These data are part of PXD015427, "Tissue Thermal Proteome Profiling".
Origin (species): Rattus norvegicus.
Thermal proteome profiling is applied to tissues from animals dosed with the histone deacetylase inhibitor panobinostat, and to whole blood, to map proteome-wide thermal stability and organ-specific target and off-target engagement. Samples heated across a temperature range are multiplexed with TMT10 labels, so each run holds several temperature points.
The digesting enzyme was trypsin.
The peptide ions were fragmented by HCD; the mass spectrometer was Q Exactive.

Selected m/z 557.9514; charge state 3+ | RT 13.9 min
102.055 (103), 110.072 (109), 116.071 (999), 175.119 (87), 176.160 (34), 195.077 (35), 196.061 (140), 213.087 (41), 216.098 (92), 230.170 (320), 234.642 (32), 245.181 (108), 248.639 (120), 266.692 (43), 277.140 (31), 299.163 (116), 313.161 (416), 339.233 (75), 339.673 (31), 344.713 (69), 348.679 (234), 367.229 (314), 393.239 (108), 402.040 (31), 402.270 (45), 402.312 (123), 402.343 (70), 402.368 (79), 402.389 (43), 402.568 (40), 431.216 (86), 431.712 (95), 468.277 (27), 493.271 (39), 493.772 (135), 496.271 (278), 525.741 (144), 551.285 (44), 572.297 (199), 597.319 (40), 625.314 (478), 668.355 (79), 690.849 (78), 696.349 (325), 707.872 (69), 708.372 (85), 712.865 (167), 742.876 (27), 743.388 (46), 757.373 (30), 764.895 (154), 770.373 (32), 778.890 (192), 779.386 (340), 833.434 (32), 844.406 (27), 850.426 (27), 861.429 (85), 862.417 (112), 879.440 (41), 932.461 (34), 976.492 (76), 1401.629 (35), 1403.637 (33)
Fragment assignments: 102.055 = immonium E | 110.072 = immonium H | 116.071 = y1 | 213.087 = y2-NH3 | 216.098 = TN internal | 230.170 = whole tag | 248.639 = b2++ | 313.161 = b3++ | 339.233 = a1 | 339.673 = b4-H2O++ | 348.679 = b4++ | 367.229 = b1 | 431.216 = y8-H2O++ | 431.712 = y8-NH3++ | 468.277 = a2 | 496.271 = b2 | 572.297 = b8++ | 597.319 = a3 | 625.314 = b3 | 668.355 = a4 | 696.349 = b4 | 712.865 = b11-H2O++ | 770.373 = b12-NH3++ | 778.890 = b12++ | 779.386 = b12++ M+1 | 850.426 = b6 | 861.429 = y8-H2O | 862.417 = y8-NH3 | 879.440 = y8 | 976.492 = y9
Best match: (tmt)-HEEAPGHRPTTNP - secure
Chemical formula: C68[13C]4H111N22[15N]O23
Error: -0.2 ppm
Cleavages seen: 8 of 12
Species: Rattus norvegicus
Specificity: one end was not made by the enzyme